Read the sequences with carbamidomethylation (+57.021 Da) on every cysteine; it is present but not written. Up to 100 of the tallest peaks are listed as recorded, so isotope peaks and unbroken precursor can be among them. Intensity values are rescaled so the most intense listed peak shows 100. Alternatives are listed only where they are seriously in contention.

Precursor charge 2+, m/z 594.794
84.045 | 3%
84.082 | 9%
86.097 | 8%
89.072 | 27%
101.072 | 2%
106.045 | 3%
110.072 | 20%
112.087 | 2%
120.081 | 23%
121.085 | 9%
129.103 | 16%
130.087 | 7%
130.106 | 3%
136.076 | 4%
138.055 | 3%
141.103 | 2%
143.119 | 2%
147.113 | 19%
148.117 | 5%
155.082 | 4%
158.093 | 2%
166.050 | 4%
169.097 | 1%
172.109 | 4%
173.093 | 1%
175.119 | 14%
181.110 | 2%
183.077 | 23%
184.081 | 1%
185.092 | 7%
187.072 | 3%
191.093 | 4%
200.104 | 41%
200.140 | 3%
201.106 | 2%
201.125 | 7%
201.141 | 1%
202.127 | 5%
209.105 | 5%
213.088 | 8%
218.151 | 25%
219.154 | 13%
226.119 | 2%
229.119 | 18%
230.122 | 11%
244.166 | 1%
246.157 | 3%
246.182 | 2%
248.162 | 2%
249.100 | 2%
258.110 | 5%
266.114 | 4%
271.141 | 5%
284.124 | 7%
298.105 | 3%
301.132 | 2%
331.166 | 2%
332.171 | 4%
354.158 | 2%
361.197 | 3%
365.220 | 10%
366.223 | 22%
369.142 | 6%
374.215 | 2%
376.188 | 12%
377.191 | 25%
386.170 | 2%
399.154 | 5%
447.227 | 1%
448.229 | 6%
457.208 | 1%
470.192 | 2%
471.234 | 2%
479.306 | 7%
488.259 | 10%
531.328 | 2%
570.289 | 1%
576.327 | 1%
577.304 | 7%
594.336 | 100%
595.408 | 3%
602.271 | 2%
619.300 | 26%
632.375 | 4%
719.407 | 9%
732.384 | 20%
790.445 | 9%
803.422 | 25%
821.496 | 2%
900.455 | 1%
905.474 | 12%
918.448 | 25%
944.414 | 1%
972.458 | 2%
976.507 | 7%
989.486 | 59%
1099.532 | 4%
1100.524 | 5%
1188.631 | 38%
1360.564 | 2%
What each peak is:
175.12  y1 +R
246.16  y2 +A
374.22  y3 +Q
488.26  y4 +N
619.30  y5 +M
732.38  y6 +L
803.42  y7 +A
918.45  y8 +D
989.49  y9 +A
200.10  b2 +AQ
271.14  b3 +A
386.17  b4 +D
457.21  b5 +A
570.29  b6 +L
158.09  y1-NH3
471.23  y4-NH3
602.27  y5-NH3
972.46  y9-NH3
1099.53  y10-H2O
1100.52  y10-NH3
183.08  b2-NH3
369.14  b4-NH3
172.11  a2
258.11  internal ADA
84.05  imm Q-NH3
86.10  imm L/I
101.07  imm Q
112.09  imm R-NH3
184.08  b2-NH3 iso1
201.11  b2 iso1
Rank 1: AQADALMNQAR 0.99
Modified residues: none; Chemical formula: C47H81N17O17S; Calculated monoisotopic mass: 1187.5717 Da; Species: Streptomyces rimosus; Order taken from the database: A1-Q2

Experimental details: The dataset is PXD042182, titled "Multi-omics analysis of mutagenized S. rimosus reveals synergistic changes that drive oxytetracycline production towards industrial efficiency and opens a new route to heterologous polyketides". Sample organism: Streptomyces rimosus subsp. rimosus. Recorded for this sample: material: cells. Digestion of the proteins employed trypsin. The instrument was Q Exactive HF. Processing: isotope clusters collapsed and converted to charge 1; other peaks left as measured.